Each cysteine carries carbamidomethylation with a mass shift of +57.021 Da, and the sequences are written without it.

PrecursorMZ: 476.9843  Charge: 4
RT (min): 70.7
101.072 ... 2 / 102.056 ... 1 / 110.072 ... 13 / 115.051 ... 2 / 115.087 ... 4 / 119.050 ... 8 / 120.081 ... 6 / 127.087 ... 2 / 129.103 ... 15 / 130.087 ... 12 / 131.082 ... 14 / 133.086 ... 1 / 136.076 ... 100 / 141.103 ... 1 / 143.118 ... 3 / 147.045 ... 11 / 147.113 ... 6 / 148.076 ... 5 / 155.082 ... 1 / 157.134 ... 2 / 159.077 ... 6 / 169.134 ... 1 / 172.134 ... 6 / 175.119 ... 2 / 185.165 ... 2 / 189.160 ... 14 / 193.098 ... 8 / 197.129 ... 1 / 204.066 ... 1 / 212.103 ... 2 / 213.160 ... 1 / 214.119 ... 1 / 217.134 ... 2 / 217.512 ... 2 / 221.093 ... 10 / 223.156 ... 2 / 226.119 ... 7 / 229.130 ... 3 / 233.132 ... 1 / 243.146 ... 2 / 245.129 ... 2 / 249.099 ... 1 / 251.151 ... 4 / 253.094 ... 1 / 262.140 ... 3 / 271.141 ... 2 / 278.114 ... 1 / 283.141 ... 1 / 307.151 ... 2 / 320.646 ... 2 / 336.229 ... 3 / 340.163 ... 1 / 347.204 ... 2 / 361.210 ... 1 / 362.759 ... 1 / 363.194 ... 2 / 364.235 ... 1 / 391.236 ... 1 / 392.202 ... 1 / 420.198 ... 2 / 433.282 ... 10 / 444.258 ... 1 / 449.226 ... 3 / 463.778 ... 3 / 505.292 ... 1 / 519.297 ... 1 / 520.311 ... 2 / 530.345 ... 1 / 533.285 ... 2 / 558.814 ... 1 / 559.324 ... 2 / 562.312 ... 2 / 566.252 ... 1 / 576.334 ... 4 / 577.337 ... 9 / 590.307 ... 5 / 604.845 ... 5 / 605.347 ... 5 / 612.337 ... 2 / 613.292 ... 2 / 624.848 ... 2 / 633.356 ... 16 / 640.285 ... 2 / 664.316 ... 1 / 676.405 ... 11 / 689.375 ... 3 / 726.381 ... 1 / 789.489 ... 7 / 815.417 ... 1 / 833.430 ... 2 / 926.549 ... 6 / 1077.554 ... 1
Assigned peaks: y1 +K 147.11; y2 +D 262.14; y3 +V 361.21; y5 +HD 613.29; y5(2+) 307.15; y6 +L 726.38; y9(2+) +M[+15.9949]EE 566.25; b2 +SA 159.08; y1-18 129.10; y1-17 130.09; a2 131.08; imm E 102.06; imm H 110.07
Proposed peptide: SALK[+114.0429]M[+15.9949]IM[+15.9949]EELHDVDK (fairly high, 90%)
PTMs: a diglycine remnant of ubiquitin on K4, oxidation on M5 and oxidation on M7 | Theoretical neutral mass: 1903.9019 Da | Precursor mass error: +3.2 ppm | Bond coverage: 7 of 14 | Protein's organism: Homo sapiens | Measured neutral mass: 1903.908 Da | Order not shown by the fragments: S1-A2, L3-I6, M7-E9, H11-D12

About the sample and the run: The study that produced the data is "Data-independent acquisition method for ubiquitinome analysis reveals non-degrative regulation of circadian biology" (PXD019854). The sample was sourced from Homo sapiens. Sample conditions: strain: U2OS; material: cells; treatment: MG132 (proteasome inhibitor); dose: 10 µM; time: 4 h; medium: DMEM with 10% fetal bovine serum; extract: diGly (K-ε-GG) antibody enrichment; fraction: pool P1. Protein digestion was performed with trypsin. MS2 spectra: HCD, acquired on Q Exactive.